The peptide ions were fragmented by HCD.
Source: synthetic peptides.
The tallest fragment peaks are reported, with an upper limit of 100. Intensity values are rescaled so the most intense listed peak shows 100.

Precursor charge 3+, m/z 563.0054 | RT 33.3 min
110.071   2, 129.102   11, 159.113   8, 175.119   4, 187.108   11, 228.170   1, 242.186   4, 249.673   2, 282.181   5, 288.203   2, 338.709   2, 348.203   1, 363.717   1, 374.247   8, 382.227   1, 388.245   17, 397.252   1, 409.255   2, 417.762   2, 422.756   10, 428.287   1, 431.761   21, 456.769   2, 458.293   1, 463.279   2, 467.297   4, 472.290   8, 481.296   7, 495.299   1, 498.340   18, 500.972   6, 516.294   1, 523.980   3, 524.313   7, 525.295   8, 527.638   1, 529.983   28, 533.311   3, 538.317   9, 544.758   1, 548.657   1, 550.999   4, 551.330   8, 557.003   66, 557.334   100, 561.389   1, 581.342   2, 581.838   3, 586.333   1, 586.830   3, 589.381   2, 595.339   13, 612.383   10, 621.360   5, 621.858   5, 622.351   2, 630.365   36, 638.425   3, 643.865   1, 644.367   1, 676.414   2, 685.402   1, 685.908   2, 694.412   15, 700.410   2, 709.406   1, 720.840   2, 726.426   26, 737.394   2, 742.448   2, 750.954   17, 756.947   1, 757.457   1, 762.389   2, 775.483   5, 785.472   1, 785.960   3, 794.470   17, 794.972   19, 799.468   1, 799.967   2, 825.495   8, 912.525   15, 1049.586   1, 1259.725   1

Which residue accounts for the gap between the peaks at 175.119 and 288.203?
With a residue mass of 113.084, leucine or isoleucine (L/I) matches the gap of 113.084.

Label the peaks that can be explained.
175.119 y(1)+ +R; 288.203 y(2)+ +L; 498.340 y(4)+ +PI; 249.673 y(4)++; 612.383 y(5)+ +N; 726.426 y(6)+ +N; 363.717 y(6)++; 825.495 y(7)+ +V; 912.525 y(8)+ +S; 456.769 y(8)++; 1049.586 y(9)+ +H; 525.295 y(9)++; 581.838 y(10)++ +L; 1259.725 y(11)+ +P; 630.365 y(11)++; 694.412 y(12)++ +K; 463.279 y(12)+++; 750.954 y(13)++ +L; 500.972 y(13)+++; 794.470 y(14)++ +S; 529.983 y(14)+++; 187.108 b(2)+ +VS; 428.287 b(4)+ +LK; 638.425 b(6)+ +PL; 775.483 b(7)+ +H; 388.245 b(7)++; 431.761 b(8)++ +S; 481.296 b(9)++ +V; 538.317 b(10)++ +N; 595.339 b(11)++ +N; 643.865 b(12)++ +P; 700.410 b(13)++ +I; 756.947 b(14)++ +L; 709.406 y(6)-NH3+; 516.294 y(9)-H2O++; 621.360 y(11)-H2O++; 621.858 y(11)-NH3++; 685.402 y(12)-H2O++; 742.448 y(13)-NH3++; 785.472 y(14)-H2O++; 785.960 y(14)-NH3++; 282.181 b(3)-H2O+; 422.756 b(8)-H2O++; 472.290 b(9)-H2O++; 586.333 b(11)-H2O++; 586.830 b(11)-NH3++; 159.113 a(2)+; 557.003 parent-H2O+++; 557.334 parent-NH3+++; 242.186 internal LK; 348.203 internal PLH; 110.071 imm H; 644.367 b(12)++ 13C; 794.972 y(14)++ 13C

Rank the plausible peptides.
VSLKPLHSVNNPILR
Certainty: very strong
Alternative assignments: -